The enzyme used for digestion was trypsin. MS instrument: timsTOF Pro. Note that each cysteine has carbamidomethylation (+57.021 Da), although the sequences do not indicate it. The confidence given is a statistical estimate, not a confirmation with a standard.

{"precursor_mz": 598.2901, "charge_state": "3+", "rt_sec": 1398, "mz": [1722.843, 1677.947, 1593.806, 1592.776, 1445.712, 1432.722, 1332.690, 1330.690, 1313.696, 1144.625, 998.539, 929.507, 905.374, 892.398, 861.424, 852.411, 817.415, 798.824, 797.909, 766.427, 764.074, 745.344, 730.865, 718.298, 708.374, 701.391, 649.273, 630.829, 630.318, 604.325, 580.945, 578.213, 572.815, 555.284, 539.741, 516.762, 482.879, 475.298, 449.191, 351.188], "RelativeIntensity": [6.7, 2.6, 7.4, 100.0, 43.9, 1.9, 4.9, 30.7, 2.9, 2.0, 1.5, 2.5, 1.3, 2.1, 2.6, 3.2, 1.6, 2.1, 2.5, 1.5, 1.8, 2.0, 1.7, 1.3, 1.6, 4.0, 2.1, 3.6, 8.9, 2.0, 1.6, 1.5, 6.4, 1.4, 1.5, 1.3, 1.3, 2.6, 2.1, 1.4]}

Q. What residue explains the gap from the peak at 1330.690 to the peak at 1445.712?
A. The match is aspartate (D): gap 115.022, residue mass 115.027.

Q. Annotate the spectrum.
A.
  572.815 y11++
  604.325 y6
  630.318 y12++
  701.391 y7
  852.411 y16-H2O++
  861.424 y16++
  929.507 y9
  1144.625 y11
  1330.690 y13
  1445.712 y14
  1592.776 y15

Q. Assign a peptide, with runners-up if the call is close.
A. AEFDAN[Deamidated]SKLDPESGLAK (99%)

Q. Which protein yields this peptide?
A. NADH dehydrogenase [ubiquinone] 1 beta subcomplex subunit 9 (AM587_10011975, W2MNY8), residues 64 to 80.

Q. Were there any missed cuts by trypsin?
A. 1 left uncut: after K8.

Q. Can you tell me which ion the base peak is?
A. m/z 1592.776 is due to y15, that is, the last 15 residues (FDANSKLDPESGLAK), charge 1+.